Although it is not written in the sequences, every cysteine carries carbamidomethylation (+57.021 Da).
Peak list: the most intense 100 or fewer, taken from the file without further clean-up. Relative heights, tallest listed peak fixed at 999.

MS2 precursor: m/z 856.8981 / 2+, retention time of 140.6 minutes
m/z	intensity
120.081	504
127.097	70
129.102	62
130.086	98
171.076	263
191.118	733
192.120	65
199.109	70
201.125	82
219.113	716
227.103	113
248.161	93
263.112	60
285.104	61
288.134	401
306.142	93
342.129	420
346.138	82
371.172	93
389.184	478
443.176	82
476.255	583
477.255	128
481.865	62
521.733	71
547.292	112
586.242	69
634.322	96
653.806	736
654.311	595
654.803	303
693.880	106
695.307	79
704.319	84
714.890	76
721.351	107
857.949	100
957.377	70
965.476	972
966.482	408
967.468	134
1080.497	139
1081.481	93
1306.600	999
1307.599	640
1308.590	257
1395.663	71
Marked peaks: 120.081 = immonium F, 129.102 = y1-H2O+, 130.086 = y1-NH3+, 191.118 = a2+, 192.120 = a2+ M+1, 199.109 = internal TP, 219.113 = b2+, 227.103 = internal PE, 248.161 = y2+, 288.134 = b3-H2O+, 306.142 = b3+, 342.129 = internal PED, 389.184 = b4-H2O+, 443.176 = internal TPED, 476.255 = y4+, 477.255 = y4+ M+1, 547.292 = y5+, 634.322 = y6+, 653.806 = y12++, 654.311 = y12++ M+1, 704.319 = y13++, 721.351 = y7+, 965.476 = y9+, 966.482 = y9+ M+1, 1080.497 = y10+, 1306.600 = y12+, 1307.599 = y12+ M+1
Ranking:
1. AFSTPEDPFSSAPMTK | firm
Modified residues: none | Precursor error: +3.1 ppm | Explained intensity: 81% | From protein: Protein numb homolog (NUMB, P49757) | Species: Homo sapiens | Neutral mass: 1711.782 Da

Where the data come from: Sample source (organism): Homo sapiens. The sample: material: colorectal tissue, microdissected cells (FFPE); clinical group: adenoma. Method used for fragmentation: HCD.